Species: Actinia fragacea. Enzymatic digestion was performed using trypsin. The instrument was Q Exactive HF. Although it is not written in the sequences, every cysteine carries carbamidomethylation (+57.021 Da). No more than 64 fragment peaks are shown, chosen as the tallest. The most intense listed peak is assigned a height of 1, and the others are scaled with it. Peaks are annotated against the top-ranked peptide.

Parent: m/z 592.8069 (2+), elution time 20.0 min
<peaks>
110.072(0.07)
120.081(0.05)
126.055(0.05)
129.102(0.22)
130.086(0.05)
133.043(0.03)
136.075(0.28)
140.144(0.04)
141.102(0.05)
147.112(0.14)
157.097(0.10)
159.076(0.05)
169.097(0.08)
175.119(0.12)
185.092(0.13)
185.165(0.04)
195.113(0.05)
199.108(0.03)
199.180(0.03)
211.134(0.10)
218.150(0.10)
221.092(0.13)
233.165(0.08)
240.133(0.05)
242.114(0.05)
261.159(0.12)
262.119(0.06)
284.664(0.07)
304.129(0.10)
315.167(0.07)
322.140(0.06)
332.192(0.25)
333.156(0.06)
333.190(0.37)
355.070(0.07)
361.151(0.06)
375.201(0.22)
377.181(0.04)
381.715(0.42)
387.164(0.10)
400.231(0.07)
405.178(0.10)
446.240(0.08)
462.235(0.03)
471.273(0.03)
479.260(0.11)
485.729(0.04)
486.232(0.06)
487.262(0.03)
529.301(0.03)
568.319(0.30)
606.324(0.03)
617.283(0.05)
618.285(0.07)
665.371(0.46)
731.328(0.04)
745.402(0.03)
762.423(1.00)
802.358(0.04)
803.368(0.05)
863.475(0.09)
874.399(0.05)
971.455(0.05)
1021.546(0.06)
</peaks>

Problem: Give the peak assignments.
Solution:
y_1 175.119
y_3 400.231
y_4 471.273
y_5 568.319
y_5(2+) 284.664
y_6 665.371
y_6(2+) 333.190
y_7 762.423
y_7(2+) 381.715
y_8 863.475
y_10 1021.546
b_2 221.092
b_3 322.140
b_6 617.283
y_7-17 745.402
b_3-18 304.129
b_4-18 405.178
int. PA-28 141.102
int. GT 159.076
int. PA 169.097
int. PP 195.113
int. TP 199.108
Imm-Y 136.075

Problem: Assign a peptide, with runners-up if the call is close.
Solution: YGTTPPPAPQR
Assignment confidence: confident, 99%

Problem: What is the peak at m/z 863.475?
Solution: m/z 863.475 represents y_8, namely the last 8 residues (TPPPAPQR), charge 1+.